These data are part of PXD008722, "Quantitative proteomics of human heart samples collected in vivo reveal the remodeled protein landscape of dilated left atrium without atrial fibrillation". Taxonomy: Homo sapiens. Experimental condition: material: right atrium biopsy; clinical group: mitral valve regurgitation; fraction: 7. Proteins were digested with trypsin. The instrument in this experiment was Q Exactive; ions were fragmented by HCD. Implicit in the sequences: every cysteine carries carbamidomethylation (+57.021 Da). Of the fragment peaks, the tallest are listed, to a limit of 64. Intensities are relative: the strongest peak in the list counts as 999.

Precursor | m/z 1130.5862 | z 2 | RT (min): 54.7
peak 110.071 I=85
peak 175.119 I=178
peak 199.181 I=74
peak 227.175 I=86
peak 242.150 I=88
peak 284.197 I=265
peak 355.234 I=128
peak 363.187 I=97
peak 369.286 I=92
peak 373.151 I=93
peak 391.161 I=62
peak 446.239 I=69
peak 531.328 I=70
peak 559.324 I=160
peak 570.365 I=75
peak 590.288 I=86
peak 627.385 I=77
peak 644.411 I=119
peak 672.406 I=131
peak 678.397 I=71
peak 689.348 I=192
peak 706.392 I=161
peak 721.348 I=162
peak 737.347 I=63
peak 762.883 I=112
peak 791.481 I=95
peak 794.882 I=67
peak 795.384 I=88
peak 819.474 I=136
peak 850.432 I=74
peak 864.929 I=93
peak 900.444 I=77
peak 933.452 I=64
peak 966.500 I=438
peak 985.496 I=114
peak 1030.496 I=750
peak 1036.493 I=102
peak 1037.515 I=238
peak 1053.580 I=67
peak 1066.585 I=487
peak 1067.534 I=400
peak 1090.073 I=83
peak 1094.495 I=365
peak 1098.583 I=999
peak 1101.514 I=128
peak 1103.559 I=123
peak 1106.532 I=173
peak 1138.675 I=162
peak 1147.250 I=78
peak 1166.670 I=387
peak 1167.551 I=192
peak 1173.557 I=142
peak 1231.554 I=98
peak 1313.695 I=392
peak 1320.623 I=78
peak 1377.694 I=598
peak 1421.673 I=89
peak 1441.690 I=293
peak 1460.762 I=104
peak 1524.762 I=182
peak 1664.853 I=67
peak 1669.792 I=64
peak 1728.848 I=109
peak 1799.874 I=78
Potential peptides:
  LLGLAGFFPLHPM[Oxidation]M[Oxidation]ITNAER [90%]
Mods: oxidation on M13 and oxidation on M14 | Formula: C103H162N26O27S2 | Calculated monoisotopic mass: 2259.1544 Da | Precursor mass error: +1.5 ppm | Explained intensity: 56% | Bonds covered: 8 of 19 | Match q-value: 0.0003 | From protein: Small ribosomal subunit protein bS16m (MRPS16, Q9Y3D3) | Protein's organism: Homo sapiens | Neutral mass: 2259.158 Da
Annotated peaks:
peak 110.071 I=85 (Imm-H)
peak 175.119 I=178 (y1)
peak 199.181 I=74 (a2)
peak 227.175 I=86 (b2)
peak 242.150 I=88 (int. GLA)
peak 284.197 I=265 (b3)
peak 355.234 I=128 (int. LGLA)
peak 363.187 I=97 (n/a)
peak 369.286 I=92 (n/a)
peak 373.151 I=93 (n/a)
peak 391.161 I=62 (n/a)
peak 446.239 I=69 (n/a)
peak 531.328 I=70 (n/a)
peak 559.324 I=160 (n/a)
peak 570.365 I=75 (n/a)
peak 590.288 I=86 (y5)
peak 627.385 I=77 (n/a)
peak 644.411 I=119 (a7)
peak 672.406 I=131 (b7)
peak 678.397 I=71 (n/a)
peak 689.348 I=192 (y12-64^2)
peak 706.392 I=161 (n/a)
peak 721.348 I=162 (y12^2)
peak 737.347 I=63 (n/a)
peak 762.883 I=112 (y13-64^2)
peak 791.481 I=95 (a8)
peak 794.882 I=67 (y13^2)
peak 795.384 I=88 (y13^2 13C)
peak 819.474 I=136 (b8)
peak 850.432 I=74 (n/a)
peak 864.929 I=93 (n/a)
peak 900.444 I=77 (n/a)
peak 933.452 I=64 (n/a)
peak 966.500 I=438 (n/a)
peak 985.496 I=114 (n/a)
peak 1030.496 I=750 (y9-64)
peak 1036.493 I=102 (n/a)
peak 1037.515 I=238 (n/a)
peak 1053.580 I=67 (n/a)
peak 1066.585 I=487 (n/a)
peak 1067.534 I=400 (n/a)
peak 1090.073 I=83 (n/a)
peak 1094.495 I=365 (y9)
peak 1098.583 I=999 (precursor-64^2)
peak 1101.514 I=128 (n/a)
peak 1103.559 I=123 (n/a)
peak 1106.532 I=173 (n/a)
peak 1138.675 I=162 (a11)
peak 1147.250 I=78 (n/a)
peak 1166.670 I=387 (b11)
peak 1167.551 I=192 (y10-64)
peak 1173.557 I=142 (n/a)
peak 1231.554 I=98 (y10)
peak 1313.695 I=392 (n/a)
peak 1320.623 I=78 (n/a)
peak 1377.694 I=598 (y12-64)
peak 1421.673 I=89 (n/a)
peak 1441.690 I=293 (y12)
peak 1460.762 I=104 (n/a)
peak 1524.762 I=182 (y13-64)
peak 1664.853 I=67 (n/a)
peak 1669.792 I=64 (n/a)
peak 1728.848 I=109 (y15-64)
peak 1799.874 I=78 (n/a)